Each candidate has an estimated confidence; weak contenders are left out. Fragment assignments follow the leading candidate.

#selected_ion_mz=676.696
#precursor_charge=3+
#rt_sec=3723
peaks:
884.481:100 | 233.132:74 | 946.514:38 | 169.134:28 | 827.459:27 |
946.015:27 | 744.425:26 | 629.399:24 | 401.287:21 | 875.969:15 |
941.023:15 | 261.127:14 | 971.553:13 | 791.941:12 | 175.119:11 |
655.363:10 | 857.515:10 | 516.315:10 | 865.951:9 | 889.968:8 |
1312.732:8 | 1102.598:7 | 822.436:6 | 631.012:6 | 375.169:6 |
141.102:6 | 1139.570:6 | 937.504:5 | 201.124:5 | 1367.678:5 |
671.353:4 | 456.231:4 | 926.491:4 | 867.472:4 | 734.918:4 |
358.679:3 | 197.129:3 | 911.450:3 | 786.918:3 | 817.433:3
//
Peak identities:
y1 175.119
y3 401.287
y4 516.315
y5 629.399
y6 744.425
y7 857.515
y8 971.553
y9 1102.598
y11 1312.732
y12++ 734.918
y13++ 791.941
y14++ 827.459
y15++ 884.481
y16++ 941.023
b2 261.127
b3 375.169
b6++ 358.679
b8 926.491
y15-NH3++ 875.969
b2-CH4SO 197.129
a2 233.132
p-CH4SO+++ 655.363
internal NANR 456.231
Candidate peptides:
1. M[Oxidation]INANRPIMNLDLDLLR (99%)
Mods: oxidation on M1
Chemical formula: C86H150N26O26S2
Explained intensity: 72%
Bonds covered: 14 of 16
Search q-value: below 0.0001
Protein match: Transcriptional regulator LrhA (lrhA, A0A6L9JNX2)
Location: 1-17
Protein's organism: Photorhabdus laumondii
Neutral mass: 2027.066 Da

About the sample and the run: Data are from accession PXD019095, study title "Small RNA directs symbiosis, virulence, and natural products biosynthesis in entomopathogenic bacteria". In terms of species, the sample is from Photorhabdus laumondii. The enzyme used for digestion was trypsin. Recorded on Q Exactive.